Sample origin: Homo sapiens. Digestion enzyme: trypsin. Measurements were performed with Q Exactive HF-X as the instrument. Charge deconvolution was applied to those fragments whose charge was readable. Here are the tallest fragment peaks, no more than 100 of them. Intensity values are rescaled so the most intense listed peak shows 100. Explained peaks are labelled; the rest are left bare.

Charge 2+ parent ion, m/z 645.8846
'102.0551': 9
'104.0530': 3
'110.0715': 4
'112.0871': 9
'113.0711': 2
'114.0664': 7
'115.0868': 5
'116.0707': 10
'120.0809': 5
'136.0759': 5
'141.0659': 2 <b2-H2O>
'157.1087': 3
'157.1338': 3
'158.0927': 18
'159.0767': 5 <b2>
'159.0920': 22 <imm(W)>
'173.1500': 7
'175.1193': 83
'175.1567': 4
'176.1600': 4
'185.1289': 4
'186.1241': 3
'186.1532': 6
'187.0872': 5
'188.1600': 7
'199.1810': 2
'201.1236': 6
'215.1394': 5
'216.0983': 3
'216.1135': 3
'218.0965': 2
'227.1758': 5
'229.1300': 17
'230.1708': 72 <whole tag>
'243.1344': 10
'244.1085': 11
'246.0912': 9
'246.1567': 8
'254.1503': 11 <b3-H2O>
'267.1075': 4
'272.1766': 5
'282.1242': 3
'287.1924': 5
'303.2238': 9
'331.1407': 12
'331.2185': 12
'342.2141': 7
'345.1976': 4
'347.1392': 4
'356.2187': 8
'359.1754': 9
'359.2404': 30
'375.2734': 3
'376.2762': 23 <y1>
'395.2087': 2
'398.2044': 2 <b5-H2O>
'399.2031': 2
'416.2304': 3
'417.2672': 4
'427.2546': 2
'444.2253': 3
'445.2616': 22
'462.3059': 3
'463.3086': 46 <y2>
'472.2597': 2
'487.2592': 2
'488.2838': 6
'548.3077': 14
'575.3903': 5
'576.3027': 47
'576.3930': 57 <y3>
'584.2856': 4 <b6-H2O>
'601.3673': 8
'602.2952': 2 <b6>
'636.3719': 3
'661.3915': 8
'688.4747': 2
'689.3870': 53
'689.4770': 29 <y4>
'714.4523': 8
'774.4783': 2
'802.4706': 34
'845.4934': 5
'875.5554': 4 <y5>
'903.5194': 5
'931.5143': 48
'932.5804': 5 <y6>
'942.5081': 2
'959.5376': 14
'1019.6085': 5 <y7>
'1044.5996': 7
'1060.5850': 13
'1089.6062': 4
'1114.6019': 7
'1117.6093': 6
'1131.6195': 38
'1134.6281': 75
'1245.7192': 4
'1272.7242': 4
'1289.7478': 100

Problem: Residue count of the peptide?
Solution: It contains 10 residues.

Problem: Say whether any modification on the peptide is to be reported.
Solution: Yes, specifically a TMT 6/10/11-plex tag on K10.

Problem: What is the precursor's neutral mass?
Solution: (m/z − 1.00728) × 2 = 1289.755 Da.

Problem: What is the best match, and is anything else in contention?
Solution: GTLSGWILSK(+229.16)
Match confidence: very high, 99%